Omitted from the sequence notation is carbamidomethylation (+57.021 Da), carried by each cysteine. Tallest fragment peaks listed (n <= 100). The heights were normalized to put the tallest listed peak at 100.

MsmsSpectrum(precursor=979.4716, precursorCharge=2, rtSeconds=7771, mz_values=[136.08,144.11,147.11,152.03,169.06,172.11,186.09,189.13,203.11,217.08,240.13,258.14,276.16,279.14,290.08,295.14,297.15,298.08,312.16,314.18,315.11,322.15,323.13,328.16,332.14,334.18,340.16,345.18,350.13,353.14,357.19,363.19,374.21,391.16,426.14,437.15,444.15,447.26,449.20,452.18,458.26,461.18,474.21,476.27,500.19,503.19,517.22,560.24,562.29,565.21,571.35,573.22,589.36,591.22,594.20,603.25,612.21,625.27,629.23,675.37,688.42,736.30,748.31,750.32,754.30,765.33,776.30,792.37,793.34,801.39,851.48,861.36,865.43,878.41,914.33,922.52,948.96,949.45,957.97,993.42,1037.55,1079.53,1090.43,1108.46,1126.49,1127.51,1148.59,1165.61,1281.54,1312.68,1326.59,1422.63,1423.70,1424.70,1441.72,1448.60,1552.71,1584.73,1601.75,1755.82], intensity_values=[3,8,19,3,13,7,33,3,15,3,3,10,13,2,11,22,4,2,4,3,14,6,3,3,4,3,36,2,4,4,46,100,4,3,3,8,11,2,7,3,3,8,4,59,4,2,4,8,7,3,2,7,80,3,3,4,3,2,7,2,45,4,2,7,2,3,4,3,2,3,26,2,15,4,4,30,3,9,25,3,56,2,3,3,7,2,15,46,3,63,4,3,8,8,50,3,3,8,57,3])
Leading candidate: GQK[Carbamyl]CEFQDAYVLLSEK, probability 95%; or [Carbamyl]-GQKCEFQDAYVLLSEK, probability 5%
Mods: carbamylation on K3
Chemical formula: C85H132N22O29S
Matched intensity: 76%
Bond coverage: 14 of 15
Taxon: Homo sapiens
Measured neutral mass: 1956.929 Da
Order taken from the database: G1-Q2
Marked peaks (first sequence): 147.11 y(1), 276.16 y(2), 363.19 y(3), 476.27 y(4), 589.36 y(5), 688.42 y(6), 851.48 y(7), 922.52 y(8), 1037.55 y(9), 1165.61 y(10), 1312.68 y(11), 1441.72 y(12), 1601.75 y(13), 186.09 b(2), 357.19 b(3), 517.22 b(4), 258.14 y(2)-18, 345.18 y(3)-18, 458.26 y(4)-18, 571.35 y(5)-18, 1148.59 y(10)-17, 1423.70 y(12)-18, 1424.70 y(12)-17, 1584.73 y(13)-17, 792.37 y(13)-18^2, 1755.82 y(14)-17, 878.41 y(14)-17^2, 169.06 b(2)-17, 340.16 b(3)-17, 500.19 b(4)-17, 629.23 b(5)-17, 776.30 b(6)-17, 1090.43 b(9)-17, 217.08 internal SE, 290.08 internal CE, 332.14 internal K[Carbamyl]C, 334.18 internal AYV, 350.13 internal DAY, 391.16 internal FQD, 437.15 internal CEF, 447.26 internal AYVL, 449.20 internal DAYV, 565.21 internal CEFQ, 136.08 imm Y

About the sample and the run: The sample was prepared from Homo sapiens. Recorded for this sample: strain: LoVo. Cleavage enzyme: trypsin. Ion dissociation was performed by HCD.